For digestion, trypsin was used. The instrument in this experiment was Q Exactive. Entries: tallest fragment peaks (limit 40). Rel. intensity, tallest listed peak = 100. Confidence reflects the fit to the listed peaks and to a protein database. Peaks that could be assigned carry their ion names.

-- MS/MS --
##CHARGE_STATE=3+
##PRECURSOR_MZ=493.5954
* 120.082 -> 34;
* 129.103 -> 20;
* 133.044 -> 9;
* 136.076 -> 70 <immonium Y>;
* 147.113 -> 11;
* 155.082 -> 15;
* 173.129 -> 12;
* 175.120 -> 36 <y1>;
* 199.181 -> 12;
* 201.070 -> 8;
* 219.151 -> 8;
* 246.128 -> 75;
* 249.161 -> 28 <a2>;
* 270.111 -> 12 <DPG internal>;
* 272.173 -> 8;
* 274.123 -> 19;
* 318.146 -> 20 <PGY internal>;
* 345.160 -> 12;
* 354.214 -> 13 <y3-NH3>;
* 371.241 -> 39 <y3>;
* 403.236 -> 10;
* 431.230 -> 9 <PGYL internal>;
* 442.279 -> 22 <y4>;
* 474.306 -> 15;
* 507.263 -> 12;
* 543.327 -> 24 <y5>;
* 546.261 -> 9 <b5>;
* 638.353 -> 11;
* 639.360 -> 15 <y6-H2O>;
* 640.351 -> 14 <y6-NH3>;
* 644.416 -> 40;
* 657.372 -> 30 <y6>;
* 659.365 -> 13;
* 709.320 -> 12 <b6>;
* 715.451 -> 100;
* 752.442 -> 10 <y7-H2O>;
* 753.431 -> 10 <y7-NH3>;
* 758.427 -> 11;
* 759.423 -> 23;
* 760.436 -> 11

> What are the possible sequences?
LYDPGYLNTAPVR
ID confidence: very strong